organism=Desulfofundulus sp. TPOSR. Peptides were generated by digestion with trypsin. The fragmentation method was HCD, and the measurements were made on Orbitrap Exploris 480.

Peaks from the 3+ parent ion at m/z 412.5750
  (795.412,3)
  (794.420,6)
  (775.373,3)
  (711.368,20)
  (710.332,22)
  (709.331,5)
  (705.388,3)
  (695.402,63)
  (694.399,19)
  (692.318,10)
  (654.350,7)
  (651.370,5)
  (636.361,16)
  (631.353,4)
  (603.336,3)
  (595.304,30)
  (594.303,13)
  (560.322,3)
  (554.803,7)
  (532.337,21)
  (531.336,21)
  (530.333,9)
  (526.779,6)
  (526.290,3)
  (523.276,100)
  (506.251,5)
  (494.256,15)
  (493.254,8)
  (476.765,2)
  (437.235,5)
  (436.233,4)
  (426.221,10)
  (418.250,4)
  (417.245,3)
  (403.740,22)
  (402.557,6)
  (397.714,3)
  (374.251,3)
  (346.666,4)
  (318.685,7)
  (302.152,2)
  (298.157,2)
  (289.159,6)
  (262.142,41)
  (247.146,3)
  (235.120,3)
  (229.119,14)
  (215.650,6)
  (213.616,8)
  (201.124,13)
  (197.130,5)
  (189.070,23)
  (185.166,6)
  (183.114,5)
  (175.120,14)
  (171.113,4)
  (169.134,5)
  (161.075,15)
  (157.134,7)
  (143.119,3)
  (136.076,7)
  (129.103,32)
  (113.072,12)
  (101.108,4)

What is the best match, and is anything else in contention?
KAIVGMLPHNR
Assignment confidence: very high

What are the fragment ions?
a1	101.108
y1	175.120
b2-17	183.114
y3^2	213.616
y4^2	262.142
y2	289.159
y5^2	318.685
y3	426.221
y4-17	506.251
y4	523.276
y5	636.361

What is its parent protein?
Large ribosomal subunit protein uL13 (rplM, A0A1M6GB11, Desulfofundulus thermosubterraneus), residues 104 to 114.

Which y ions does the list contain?
y1, y2, y3, y4 and y5.